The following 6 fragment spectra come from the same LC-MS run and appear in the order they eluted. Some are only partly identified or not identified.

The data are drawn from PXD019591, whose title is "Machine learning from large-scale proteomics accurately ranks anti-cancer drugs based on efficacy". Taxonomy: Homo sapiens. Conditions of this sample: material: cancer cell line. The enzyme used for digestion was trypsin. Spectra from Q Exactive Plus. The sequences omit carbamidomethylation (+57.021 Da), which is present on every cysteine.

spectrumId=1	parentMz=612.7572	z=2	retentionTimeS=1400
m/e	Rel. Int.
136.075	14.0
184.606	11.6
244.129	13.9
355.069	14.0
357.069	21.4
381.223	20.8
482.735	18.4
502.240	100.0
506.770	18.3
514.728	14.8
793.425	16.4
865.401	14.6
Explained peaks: 244.129 -> b3; 381.223 -> y3
Interpretation: SGVTNMSS[Phospho]PHK
Match confidence: 45%
Runners-up: SGVTNMS[Phospho]SPHK (10%); SGVT[Phospho]NMSSPHK (5%); something unlisted (40%)
The fragments leave the site open.
Precursor neutral mass: 1223.500 Da

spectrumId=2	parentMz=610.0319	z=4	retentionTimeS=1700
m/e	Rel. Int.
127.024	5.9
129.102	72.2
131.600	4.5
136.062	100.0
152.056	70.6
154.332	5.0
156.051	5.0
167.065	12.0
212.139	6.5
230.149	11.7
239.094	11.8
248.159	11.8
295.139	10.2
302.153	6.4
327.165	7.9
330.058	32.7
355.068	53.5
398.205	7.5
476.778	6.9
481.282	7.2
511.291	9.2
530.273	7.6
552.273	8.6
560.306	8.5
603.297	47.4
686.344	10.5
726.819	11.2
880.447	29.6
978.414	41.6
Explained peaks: 129.102 -> y1-18; 212.139 -> b2-18; 230.149 -> b2; 248.159 -> y2; 302.153 -> y5^2+; 327.165 -> int(PTQ); 398.205 -> int(PTQA); 603.297 -> y5; 686.344 -> y6-98; 880.447 -> y8-98; 978.414 -> y8
Interpretation: TKPTQAAGPSS[Phospho]PQKPPT[Phospho]PEETK
Match confidence: 35%
Runners-up: TKPTQAAGPS[Phospho]SPQKPPT[Phospho]PEETK (10%); TKPT[Phospho]QAAGPSSPQKPPT[Phospho]PEETK (10%); T[Phospho]KPTQAAGPSSPQKPPT[Phospho]PEETK (5%); something unlisted (40%)
The fragments leave the site open.
Precursor neutral mass: 2436.098 Da

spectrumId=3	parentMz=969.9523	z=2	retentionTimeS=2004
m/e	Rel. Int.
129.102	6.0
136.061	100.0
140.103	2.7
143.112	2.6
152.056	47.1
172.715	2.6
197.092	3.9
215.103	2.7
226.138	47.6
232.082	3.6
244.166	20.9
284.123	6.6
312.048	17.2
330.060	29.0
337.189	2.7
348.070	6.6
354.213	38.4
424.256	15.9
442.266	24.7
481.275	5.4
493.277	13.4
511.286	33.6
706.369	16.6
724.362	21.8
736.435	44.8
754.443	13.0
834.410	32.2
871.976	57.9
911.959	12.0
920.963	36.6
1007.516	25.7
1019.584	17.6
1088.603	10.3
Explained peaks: 129.102 -> y1-18; 197.092 -> b2-18; 215.103 -> b2; 244.166 -> y2; 284.123 -> b3-18; 354.213 -> int(PQK); 424.256 -> y4-18; 442.266 -> y4; 511.286 -> y5-98; 724.362 -> b7-98; 736.435 -> y7-98; 834.410 -> y7; 920.963 -> precursor-98^2+; 1007.516 -> b10-98; 1019.584 -> y10-98
Interpretation: [Acetyl]-ATSPQKS[Phospho]PSVPKS[Phospho]PTPK
Match confidence: 50%
Runners-up: [Acetyl]-ATS[Phospho]PQKSPSVPKS[Phospho]PTPK (35%); something unlisted (15%)
The fragments leave the site open.
Precursor neutral mass: 1937.890 Da

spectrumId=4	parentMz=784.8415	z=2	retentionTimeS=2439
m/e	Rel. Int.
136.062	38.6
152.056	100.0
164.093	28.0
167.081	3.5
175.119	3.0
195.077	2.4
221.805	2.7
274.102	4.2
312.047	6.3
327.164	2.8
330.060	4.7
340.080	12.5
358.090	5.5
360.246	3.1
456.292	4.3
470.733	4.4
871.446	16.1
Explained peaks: 175.119 -> y1; 274.102 -> b3; 456.292 -> y4; 470.733 -> y9-98^2+; 871.446 -> y8
Interpretation: GDTVSAS[Phospho]PCSAPLAR
Match confidence: 75%
Runners-up: GDTVS[Phospho]ASPCSAPLAR (10%)
The fragments leave the site open.
Precursor neutral mass: 1567.668 Da

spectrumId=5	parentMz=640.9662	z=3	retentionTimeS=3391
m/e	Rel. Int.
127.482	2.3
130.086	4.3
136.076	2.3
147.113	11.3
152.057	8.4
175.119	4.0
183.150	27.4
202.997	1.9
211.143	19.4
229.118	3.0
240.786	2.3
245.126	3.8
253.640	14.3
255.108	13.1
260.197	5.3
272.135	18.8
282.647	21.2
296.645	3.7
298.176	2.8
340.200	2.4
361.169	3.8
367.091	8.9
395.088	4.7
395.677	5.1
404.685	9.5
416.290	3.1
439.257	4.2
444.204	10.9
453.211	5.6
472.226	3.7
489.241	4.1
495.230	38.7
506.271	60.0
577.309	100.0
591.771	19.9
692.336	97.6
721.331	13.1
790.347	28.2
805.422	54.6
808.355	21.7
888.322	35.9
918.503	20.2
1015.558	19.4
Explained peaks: 175.119 -> y1; 183.150 -> int(PL-28); 211.143 -> int(PL); 229.118 -> int(LD); 245.126 -> y2-17; 253.640 -> y4^2+; 255.108 -> b2-17; 272.135 -> b2; 296.645 -> b6-98^2+; 298.176 -> int(SPL); 361.169 -> b7-98^2+; 404.685 -> b8-98^2+; 439.257 -> int(PLLD); 453.211 -> b9-98^2+; 489.241 -> y4-17; 495.230 -> b5-98; 506.271 -> y4; 577.309 -> y5; 692.336 -> y6; 721.331 -> b7-98; 805.422 -> y7; 808.355 -> b8-98; 888.322 -> b8-18; 918.503 -> y8; 1015.558 -> y9
Interpretation: DRPGS[Phospho]PESPLLDAPFSR
Match confidence: 99%
Precursor neutral mass: 1919.877 Da

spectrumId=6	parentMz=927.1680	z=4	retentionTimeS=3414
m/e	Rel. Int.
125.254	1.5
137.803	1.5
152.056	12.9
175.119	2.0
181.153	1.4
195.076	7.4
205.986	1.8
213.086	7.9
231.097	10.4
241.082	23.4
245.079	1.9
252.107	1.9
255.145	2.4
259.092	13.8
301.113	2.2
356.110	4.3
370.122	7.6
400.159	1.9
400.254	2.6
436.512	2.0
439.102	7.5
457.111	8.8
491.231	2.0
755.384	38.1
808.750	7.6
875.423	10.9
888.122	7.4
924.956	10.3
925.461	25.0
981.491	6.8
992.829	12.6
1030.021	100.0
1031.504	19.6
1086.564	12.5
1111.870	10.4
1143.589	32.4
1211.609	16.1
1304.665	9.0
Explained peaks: 175.119 -> y1; 231.097 -> a2; 241.082 -> b2-18; 252.107 -> int(HN); 255.145 -> y2-17; 259.092 -> b2; 301.113 -> int(DGQ); 370.122 -> b3-18; 755.384 -> y7; 875.423 -> y15^2+; 924.956 -> y16^2+; 981.491 -> y17^2+; 1030.021 -> y18^2+; 1086.564 -> y19^2+; 1143.589 -> y20^2+
Interpretation: EEEEDGQEGS[Phospho]IHNLPLVTSQRPFYDGPMPTPR
Match confidence: 90%
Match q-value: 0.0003
Precursor neutral mass: 3704.643 Da